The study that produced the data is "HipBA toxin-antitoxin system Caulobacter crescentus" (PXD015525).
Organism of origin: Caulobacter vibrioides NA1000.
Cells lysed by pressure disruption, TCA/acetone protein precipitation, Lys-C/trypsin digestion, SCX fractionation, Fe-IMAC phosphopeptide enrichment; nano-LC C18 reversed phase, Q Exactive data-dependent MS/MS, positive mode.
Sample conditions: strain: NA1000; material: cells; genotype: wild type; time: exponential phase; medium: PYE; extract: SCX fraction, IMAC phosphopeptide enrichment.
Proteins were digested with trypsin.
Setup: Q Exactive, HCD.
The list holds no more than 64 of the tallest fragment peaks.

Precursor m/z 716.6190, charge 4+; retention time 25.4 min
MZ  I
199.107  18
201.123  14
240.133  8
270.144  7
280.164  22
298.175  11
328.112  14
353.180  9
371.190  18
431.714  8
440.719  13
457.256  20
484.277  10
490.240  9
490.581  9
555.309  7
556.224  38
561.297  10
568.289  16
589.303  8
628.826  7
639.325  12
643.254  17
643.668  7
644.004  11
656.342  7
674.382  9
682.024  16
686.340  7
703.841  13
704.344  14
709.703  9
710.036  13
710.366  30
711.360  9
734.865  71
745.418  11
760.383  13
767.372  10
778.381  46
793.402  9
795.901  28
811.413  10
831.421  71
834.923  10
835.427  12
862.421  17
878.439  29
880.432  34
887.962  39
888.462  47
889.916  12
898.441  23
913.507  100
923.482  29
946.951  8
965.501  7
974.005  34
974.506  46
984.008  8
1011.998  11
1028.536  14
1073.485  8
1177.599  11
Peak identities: 561.297 = y4; 674.382 = y5 +I; 745.418 = y6 +A; 913.507 = y8 +PA; 457.256 = y8²⁺; 1028.536 = y9 +D; 628.826 = y11²⁺ +DL; 686.340 = y12²⁺ +D; 734.865 = y13²⁺ +P; 778.381 = y14²⁺ +S; 834.923 = y15²⁺ +L; 878.439 = y16²⁺ +S; 568.289 = b5; 639.325 = b6 +A; 710.366 = b7 +A; 811.413 = b8 +T; 898.441 = b9 +S; 974.506 = y18-H2O²⁺; 793.402 = b8-H2O; 880.432 = b9-H2O; 440.719 = b9-H2O²⁺; 1177.599 = b12-H2O; 589.303 = b12-H2O²⁺; 201.123 = internal LS; 240.133 = internal PAA; 280.164 = internal SPL-H2O; 298.175 = internal SPL; 328.112 = internal PDD; 556.224 = internal PDDLD; 835.427 = y15²⁺ isotope
Putative peptide: IAM(ox)HVAATSPLSLSPDDLDPAAIEREK - 99%
Mods: oxidation on M3; Formula: C123H203N33O43S; Calculated mass: 2862.4433 Da; Mass error: +1.2 ppm; Bond coverage: 16 of 26; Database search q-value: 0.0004; Protein: Elongation factor Ts (tsf, B8GWS2)